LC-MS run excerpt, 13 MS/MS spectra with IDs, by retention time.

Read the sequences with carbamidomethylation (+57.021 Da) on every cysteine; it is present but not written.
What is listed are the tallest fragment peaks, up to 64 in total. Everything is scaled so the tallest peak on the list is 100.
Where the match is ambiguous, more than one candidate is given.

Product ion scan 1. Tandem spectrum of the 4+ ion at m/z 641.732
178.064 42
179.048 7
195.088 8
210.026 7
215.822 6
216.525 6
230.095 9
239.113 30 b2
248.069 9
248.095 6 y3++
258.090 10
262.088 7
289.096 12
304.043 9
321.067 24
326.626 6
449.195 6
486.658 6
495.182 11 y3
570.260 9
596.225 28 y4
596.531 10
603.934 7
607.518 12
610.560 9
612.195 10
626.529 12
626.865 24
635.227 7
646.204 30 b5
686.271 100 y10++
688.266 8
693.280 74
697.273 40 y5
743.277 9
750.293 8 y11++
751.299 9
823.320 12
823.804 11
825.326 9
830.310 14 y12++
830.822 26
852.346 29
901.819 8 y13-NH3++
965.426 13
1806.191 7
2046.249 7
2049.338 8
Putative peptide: THCCSPCCQPTCCRTTCCR selected as M+2 (90%)

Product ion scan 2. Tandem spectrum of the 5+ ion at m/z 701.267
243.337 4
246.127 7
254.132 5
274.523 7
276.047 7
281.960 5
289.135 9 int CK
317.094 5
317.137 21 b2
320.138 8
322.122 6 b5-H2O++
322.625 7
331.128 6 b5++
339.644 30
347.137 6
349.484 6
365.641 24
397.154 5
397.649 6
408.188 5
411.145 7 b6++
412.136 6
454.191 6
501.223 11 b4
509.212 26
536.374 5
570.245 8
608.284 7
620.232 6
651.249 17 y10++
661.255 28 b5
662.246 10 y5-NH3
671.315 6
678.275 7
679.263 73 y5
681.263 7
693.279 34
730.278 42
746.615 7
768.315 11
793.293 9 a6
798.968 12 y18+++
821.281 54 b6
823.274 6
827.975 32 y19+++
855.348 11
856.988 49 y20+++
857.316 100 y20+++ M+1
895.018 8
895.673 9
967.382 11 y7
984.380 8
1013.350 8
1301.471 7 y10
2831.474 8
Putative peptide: CRPSCCISSCCRPSCCISSCCKPSCCR (90%)

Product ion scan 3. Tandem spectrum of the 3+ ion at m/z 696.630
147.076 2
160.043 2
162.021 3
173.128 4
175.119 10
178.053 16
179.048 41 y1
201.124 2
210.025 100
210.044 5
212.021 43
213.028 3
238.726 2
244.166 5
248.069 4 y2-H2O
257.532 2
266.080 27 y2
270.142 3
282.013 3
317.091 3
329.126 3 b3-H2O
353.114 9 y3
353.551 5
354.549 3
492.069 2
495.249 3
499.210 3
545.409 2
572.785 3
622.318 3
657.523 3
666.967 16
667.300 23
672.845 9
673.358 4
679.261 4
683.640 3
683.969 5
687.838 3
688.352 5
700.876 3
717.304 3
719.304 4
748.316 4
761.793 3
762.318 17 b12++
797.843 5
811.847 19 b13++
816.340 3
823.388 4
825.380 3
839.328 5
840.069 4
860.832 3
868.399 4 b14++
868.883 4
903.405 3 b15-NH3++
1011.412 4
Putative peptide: VSCHTTCYRPTCVISSC (85%)

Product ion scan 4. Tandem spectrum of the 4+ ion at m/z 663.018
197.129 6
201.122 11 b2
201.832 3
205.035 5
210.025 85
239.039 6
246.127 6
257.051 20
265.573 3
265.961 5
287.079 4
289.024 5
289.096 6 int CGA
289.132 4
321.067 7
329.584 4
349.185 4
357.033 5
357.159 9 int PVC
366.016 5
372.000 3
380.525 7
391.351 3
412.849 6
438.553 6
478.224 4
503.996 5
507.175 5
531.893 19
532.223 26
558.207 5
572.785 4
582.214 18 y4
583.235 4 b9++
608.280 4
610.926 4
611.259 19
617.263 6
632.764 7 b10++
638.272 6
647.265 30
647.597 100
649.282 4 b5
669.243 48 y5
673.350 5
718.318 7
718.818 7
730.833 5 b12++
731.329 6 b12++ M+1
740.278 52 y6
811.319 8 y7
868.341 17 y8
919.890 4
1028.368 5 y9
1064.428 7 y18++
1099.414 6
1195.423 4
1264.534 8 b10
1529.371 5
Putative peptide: TVCCKPVCCVPVCCGAASSCCR selected as M+1 (99%)

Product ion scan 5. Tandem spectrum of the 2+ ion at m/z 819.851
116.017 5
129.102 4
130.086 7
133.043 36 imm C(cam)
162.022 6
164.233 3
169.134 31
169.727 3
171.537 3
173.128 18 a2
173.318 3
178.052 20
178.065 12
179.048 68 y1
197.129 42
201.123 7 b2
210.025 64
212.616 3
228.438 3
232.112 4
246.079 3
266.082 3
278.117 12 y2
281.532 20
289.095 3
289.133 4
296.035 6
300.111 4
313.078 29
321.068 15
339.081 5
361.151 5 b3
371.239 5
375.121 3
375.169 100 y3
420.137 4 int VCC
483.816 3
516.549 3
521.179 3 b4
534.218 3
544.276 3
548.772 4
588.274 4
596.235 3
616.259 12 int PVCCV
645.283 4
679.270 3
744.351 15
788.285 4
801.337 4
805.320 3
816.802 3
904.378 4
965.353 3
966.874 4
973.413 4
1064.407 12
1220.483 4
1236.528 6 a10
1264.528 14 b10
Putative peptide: TVCCKPVCCVPVC (99%)

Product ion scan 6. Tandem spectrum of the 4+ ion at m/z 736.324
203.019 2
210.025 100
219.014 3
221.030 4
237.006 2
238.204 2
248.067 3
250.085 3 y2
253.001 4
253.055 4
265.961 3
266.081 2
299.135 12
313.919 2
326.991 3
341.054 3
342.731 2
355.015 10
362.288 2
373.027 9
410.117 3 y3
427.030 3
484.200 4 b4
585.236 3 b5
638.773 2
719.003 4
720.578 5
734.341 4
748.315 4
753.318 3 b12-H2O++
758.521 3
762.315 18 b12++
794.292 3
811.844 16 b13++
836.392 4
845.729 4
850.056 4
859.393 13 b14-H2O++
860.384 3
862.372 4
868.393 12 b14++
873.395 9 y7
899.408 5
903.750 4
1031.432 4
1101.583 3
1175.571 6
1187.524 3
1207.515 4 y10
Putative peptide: VSCHTTCYRPTCVISSCPRPLCCA (90%)

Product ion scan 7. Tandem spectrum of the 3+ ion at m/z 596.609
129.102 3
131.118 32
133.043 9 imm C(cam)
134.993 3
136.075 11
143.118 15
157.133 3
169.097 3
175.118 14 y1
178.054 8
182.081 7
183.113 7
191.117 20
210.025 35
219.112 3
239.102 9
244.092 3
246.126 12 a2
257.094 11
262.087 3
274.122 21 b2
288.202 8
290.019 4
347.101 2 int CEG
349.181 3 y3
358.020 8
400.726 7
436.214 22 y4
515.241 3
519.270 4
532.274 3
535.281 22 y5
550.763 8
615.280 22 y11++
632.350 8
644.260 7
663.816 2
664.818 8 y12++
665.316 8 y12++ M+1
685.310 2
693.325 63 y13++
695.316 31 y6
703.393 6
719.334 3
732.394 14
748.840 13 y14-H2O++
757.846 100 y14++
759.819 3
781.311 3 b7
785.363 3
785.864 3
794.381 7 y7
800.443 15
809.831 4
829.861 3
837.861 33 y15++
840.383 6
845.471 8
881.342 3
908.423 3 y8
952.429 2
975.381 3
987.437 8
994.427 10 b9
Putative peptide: LCEGVEAVNVCVSSSR and a sodium ion in place of a proton (+21.982 Da), position not fixed by the fragments (90%)

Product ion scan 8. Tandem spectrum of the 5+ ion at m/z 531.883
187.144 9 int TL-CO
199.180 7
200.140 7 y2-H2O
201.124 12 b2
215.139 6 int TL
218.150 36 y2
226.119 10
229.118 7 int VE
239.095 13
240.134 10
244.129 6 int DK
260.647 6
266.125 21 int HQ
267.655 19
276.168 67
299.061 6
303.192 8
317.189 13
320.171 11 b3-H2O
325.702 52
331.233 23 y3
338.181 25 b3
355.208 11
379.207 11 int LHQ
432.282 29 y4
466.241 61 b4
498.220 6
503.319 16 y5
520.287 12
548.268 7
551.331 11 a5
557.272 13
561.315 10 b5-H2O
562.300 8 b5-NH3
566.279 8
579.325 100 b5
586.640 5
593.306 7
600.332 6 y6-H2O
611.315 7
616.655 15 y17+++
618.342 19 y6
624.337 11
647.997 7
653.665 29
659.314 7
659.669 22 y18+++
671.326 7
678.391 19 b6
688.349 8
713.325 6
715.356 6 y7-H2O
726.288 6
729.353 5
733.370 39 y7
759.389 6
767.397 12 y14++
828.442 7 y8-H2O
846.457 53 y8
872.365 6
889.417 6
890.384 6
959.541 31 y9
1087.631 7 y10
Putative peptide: SLHQLVEADKCGTQKLLDDATLAK selected as M+1 (99%)

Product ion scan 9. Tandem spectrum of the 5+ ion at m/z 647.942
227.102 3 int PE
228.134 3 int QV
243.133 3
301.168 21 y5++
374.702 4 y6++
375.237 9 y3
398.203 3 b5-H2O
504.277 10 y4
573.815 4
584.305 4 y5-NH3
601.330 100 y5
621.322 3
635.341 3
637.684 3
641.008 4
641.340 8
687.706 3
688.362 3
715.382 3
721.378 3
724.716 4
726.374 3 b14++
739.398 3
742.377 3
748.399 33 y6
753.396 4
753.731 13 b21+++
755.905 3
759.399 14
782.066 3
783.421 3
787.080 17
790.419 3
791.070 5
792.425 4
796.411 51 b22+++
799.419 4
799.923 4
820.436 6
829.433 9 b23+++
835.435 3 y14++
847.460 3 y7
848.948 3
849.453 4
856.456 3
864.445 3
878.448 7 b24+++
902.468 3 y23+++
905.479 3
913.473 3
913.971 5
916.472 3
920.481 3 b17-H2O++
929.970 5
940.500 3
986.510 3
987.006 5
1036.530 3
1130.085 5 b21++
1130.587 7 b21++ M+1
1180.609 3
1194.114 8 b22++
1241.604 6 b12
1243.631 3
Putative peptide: SGASLLSNMSRHPLLHRVMGNQVFPEVTR selected as M+2 (90%)

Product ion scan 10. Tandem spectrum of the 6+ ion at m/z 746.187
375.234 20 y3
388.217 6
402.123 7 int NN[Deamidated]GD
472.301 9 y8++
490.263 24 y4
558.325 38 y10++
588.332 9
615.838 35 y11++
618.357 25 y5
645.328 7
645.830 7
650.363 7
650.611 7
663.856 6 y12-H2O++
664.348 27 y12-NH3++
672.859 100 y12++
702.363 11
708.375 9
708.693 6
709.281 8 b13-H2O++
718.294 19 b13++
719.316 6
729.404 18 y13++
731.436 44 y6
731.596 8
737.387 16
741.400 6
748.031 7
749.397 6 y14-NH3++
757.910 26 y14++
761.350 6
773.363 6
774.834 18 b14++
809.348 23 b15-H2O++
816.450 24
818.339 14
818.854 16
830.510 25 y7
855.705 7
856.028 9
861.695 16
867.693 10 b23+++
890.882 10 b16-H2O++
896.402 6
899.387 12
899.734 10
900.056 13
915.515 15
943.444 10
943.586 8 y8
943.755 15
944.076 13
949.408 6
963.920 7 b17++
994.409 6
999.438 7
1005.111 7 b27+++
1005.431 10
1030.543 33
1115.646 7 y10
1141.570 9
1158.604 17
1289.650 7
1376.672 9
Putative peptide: AGSYTSQHSYHSELSYQESFHSSINQGLNN[Deamidated]GDLVLKDISR selected as M+2 (90%)

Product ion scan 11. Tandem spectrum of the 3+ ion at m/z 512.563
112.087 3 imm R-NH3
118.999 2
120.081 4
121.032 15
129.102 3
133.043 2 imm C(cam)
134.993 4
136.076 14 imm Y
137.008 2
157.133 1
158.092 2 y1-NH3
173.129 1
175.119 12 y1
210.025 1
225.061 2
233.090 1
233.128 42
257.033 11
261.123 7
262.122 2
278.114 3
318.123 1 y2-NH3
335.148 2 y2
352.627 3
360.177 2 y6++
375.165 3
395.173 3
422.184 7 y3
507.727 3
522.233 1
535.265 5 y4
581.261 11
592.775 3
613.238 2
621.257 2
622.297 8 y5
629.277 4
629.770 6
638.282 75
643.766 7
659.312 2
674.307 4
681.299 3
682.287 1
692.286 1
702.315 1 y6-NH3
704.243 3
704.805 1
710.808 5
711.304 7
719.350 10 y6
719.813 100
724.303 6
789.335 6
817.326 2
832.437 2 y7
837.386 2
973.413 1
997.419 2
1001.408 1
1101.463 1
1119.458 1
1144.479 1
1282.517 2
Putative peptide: M[Oxidation]SYSCGLPSLSCR selected as M+2 (85%)

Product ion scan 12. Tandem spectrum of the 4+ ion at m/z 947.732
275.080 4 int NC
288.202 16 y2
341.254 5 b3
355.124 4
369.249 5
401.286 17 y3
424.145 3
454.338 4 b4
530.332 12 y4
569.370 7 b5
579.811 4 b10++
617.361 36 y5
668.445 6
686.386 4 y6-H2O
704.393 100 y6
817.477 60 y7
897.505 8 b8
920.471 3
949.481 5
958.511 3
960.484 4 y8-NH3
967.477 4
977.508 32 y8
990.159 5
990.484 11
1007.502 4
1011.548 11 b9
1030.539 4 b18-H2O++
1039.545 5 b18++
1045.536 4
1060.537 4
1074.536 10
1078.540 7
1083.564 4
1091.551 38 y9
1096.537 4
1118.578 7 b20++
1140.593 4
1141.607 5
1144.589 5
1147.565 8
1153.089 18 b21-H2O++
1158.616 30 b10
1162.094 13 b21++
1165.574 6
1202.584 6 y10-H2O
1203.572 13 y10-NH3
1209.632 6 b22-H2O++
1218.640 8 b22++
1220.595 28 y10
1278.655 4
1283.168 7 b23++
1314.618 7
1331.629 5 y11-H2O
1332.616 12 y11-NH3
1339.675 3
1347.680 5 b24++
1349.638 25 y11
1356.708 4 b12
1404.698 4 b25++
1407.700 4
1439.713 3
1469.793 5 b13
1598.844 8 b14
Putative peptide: IKVLDVNDNFPTLEKTSYSASIEENCLSSELIR selected as M+3 (99%)

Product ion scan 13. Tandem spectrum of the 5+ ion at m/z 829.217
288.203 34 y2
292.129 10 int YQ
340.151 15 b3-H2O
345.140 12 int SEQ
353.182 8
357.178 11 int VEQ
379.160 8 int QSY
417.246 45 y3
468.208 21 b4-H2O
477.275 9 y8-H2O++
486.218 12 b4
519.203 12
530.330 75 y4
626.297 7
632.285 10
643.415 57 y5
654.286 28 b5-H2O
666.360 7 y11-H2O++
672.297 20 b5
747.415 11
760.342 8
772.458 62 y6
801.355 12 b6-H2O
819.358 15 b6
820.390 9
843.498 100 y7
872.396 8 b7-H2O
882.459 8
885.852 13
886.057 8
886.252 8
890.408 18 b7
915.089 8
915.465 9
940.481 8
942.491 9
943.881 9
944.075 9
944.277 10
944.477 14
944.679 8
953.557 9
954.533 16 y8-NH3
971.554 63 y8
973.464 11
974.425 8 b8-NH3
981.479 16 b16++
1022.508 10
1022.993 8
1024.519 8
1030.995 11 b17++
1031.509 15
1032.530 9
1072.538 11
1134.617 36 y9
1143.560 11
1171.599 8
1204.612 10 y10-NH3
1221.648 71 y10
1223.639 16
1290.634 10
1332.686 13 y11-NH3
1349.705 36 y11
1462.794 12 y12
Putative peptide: EVEQWFATQTEELNKQVVSSSEQLQSYQAEIIELR selected as M+2 (98%)

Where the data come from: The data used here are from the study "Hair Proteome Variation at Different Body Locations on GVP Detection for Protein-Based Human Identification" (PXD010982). Sampled organism(s): Homo sapiens. The study examines how the hair proteome varies between body locations (head, arm, pubic) and whether this affects detection of genetically variant peptides used for protein-based human identification. Single one-inch hairs from three individuals, four replicate hairs per body location, were analysed by bottom-up proteomics, including one replicate set prepared by protein/DNA co-extraction. Single hairs solubilised by ultrasonication in DTT/ammonium bicarbonate/sodium dodecanoate, alkylated, detergent removed by ethyl acetate extraction, spin-filter concentrated, trypsin digested; nano-LC C18 107-min gradient, Q Exactive Plus, positive mode, data-dependent top-10 HCD. Conditions of this sample: material: hair. Digestion protease: trypsin. Acquired with HCD fragmentation.